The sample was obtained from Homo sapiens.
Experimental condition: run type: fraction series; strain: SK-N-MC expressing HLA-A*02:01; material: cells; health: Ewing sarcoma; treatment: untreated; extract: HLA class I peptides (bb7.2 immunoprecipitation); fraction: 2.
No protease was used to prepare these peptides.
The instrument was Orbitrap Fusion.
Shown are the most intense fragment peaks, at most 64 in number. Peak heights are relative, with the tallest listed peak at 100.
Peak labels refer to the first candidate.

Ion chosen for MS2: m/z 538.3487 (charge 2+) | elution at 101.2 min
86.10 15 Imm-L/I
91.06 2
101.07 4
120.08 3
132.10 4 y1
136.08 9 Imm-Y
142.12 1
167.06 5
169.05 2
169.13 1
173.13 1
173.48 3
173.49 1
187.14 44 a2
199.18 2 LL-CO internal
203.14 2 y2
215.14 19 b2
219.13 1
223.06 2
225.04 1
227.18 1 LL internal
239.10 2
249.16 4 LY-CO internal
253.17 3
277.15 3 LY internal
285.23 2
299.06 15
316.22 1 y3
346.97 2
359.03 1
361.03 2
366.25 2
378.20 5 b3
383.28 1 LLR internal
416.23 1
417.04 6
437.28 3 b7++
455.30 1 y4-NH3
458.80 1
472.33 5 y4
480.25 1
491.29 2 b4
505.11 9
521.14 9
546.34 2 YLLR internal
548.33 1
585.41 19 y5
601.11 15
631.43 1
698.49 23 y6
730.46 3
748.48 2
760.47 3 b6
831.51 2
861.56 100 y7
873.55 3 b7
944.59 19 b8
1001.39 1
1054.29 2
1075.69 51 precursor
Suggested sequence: TLYLLRLAL 0.99
Elemental formula: C52H90N12O12; Monoisotopic mass: 1074.6801 Da; Mass error: +2.5 ppm; Bonds covered: 7 of 8; Taxon: Homo sapiens; Order not fixed by the main ion series: T1-L2